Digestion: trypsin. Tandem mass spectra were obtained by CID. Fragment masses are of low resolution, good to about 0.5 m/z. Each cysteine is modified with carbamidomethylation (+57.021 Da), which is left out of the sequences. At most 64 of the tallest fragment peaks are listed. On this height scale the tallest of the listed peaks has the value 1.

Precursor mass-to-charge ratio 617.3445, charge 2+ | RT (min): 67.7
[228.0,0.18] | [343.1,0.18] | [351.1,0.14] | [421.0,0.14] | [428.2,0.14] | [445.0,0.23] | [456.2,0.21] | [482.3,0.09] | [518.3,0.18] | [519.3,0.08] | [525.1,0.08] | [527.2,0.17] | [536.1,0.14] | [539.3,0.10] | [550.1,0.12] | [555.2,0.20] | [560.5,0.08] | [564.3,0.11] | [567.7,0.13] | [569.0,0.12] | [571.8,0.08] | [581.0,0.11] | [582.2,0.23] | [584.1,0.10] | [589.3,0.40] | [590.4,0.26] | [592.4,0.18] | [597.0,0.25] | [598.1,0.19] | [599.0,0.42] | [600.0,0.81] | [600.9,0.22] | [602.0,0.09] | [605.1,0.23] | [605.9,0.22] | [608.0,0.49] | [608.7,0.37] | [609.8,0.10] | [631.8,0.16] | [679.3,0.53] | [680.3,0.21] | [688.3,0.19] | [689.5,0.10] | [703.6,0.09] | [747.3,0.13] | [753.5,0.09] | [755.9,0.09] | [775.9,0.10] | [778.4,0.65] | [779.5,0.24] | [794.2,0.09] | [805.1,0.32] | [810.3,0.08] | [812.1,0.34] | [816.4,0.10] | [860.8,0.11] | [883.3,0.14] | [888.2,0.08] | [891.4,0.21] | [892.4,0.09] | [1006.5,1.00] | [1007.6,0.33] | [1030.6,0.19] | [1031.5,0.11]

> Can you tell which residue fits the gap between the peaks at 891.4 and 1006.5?
Observed difference: 115.1. Matching residue: aspartate (D). Residue mass: 115.0.

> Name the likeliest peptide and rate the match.
VQDIVSQIFGK, probability 0.99

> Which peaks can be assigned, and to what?
y9 = 1006.5, y7 = 778.4, y6 = 679.3, parent-H2O++ = 608.0, y9 iso1 = 1007.6, y7 iso1 = 779.5, b4 = 456.2, y6 iso1 = 680.3, y8 = 891.4, b5 = 555.2, b9 = 1030.6, y5 = 592.4, b2 = 228.0, b3 = 343.1, y3 = 351.1, a4 = 428.2, y10++ = 567.7, b9 iso1 = 1031.5, y8 iso1 = 892.4

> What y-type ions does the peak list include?
y3, y5, y6, y7, y8, y9 and y10.

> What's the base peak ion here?
m/z 1006.5 = y9; the last 9 residues (DIVSQIFGK), charge 1+.